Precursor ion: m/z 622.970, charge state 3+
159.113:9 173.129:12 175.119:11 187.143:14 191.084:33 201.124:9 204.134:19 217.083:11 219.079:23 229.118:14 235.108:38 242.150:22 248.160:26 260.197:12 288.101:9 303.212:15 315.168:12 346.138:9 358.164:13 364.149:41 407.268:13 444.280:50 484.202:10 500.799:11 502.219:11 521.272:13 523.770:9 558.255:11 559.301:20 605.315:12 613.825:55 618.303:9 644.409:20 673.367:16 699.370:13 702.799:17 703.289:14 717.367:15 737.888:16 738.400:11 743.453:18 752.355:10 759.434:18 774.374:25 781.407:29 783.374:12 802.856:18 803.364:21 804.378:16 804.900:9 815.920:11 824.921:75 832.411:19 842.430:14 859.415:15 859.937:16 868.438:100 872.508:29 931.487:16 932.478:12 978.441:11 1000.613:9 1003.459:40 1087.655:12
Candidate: MSSSEEESKIDLLDRK (secure, 99%)
Molecular formula: C76H131N21O31S
Calculated monoisotopic mass: 1865.9041 Da
Explained intensity: 31%
Bonds covered: 9 of 15
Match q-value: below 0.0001
Measured neutral mass: 1865.888 Da
Order taken from the database: E6-S8, K9-I10, L12-D14, R15-K16
What each peak is: y(2) (303.212), y(5) (644.409), y(6) (759.434), y(8) (1000.613), y(11)²⁺ (673.367), y(12)²⁺ (737.888), y(13)²⁺ (781.407), y(13)³⁺ (521.272), y(14)²⁺ (824.921), y(15)²⁺ (868.438), b(2) (219.079), y(14)-H2O²⁺ (815.920), b(3)-H2O (288.101), a(2) (191.084)

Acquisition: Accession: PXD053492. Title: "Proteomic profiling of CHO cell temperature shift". The sample was obtained from Cricetulus griseus. Experimental condition: strain: CHO-K1 (monoclonal antibody producing); material: cells; medium: SFM-II; treatment: temperature shift to 31 °C. Proteins were digested with trypsin. Setup: Orbitrap Eclipse, HCD.